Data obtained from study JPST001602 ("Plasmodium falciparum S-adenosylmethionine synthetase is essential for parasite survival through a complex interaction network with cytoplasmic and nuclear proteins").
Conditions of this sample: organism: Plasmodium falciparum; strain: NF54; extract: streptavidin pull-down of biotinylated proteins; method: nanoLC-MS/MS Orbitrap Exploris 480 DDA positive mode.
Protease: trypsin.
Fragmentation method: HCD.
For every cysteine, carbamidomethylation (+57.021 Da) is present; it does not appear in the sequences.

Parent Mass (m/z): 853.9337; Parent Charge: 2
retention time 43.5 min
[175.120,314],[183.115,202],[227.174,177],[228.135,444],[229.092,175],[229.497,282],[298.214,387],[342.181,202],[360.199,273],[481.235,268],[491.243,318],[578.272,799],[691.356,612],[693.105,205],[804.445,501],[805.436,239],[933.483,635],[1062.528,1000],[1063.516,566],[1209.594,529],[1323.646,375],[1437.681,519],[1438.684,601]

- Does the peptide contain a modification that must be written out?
  No, none.

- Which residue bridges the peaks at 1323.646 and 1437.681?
  Gap: 114.035 | Match: asparagine (N) | Residue mass: 114.043

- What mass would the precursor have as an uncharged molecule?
  (m/z − 1.00728) × 2 = 1705.853 Da.

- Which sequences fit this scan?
  GVINNFEEILSMANR (near certain, 99%)

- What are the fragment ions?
  175.12: y1 +R, 360.20: y3 +AN, 491.24: y4 +M, 578.27: y5 +S, 691.36: y6 +L, 804.45: y7 +I, 933.48: y8 +E, 1062.53: y9 +E, 1209.59: y10 +F, 1323.65: y11 +N, 1437.68: y12 +N, 227.17: int(IL), 228.14: int(IN), 229.09: int(NN), 1438.68: y12 13C

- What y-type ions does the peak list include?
  y1, y3, y4, y5, y6, y7, y8, y9, y10, y11 and y12.

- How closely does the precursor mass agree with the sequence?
  Calculated m/z: 853.9302; error: +4.2 ppm.

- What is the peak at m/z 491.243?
  The peak at m/z 491.243 is y4: the last 4 residues (MANR), charge 1+.

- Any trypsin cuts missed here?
  Zero missed sites.